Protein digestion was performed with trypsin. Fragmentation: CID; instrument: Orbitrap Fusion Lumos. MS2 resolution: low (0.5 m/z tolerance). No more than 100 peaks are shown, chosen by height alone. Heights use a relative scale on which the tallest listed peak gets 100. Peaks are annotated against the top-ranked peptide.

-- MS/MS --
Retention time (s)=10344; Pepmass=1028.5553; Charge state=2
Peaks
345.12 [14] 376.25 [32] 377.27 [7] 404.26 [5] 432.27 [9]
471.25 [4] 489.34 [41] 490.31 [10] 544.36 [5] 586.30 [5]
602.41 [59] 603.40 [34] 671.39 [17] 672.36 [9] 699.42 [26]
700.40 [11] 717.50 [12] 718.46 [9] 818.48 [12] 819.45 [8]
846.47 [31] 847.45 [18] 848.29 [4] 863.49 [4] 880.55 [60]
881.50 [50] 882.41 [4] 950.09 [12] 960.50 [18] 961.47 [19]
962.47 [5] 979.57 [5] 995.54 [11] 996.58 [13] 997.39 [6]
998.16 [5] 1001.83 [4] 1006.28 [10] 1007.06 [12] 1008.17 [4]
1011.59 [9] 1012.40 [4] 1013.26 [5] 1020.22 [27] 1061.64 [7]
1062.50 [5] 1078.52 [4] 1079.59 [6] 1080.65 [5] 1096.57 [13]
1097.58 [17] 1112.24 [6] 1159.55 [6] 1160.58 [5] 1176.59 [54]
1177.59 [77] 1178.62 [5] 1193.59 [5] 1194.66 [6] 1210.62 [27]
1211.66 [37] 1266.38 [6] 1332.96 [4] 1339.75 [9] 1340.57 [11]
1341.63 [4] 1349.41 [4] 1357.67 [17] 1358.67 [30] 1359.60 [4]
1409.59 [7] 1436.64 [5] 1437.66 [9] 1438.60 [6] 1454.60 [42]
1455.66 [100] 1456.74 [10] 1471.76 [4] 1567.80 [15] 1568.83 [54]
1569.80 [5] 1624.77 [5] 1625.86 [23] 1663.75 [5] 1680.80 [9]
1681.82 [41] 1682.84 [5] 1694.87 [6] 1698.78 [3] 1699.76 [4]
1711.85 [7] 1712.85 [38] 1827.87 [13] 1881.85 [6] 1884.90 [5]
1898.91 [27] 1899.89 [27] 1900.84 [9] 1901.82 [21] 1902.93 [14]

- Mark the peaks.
  376.25 [y1], 489.34 [y2], 602.41 [y3], 717.50 [y4], 880.55 [y5], 995.54 [y6], 1096.57 [y7], 1210.62 [y8], 1357.67 [y9], 1624.77 [y12], 1711.85 [y13], 345.12 [b1], 432.27 [b2], 586.30 [b4], 699.42 [b5], 846.47 [b6], 960.50 [b7], 1061.64 [b8], 1176.59 [b9], 1454.60 [b11], 1680.80 [b13], 863.49 [y5-NH3], 1078.52 [y7-H2O], 1079.59 [y7-NH3], 1193.59 [y8-NH3], 1694.87 [y13-NH3], 471.25 [b3-H2O], 1159.55 [b9-NH3], 1436.64 [b11-H2O], 1437.66 [b11-NH3], 1663.75 [b13-NH3], 404.26 [a2], 671.39 [a5], 818.48 [a6], 1339.75 [y9-H2O or b10], 1567.80 [y11 or b12], 377.27 [y1 isotope], 490.31 [y2 isotope], 847.45 [b6 isotope], 1062.50 [b8 isotope], 1080.65 [y7-NH3 isotope], 1160.58 [b9-NH3 isotope], 1438.60 [b11-NH3 isotope]

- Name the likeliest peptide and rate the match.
  (tmt)-DSGPLFNTDYDILK(tmt)
Probability correct: 99%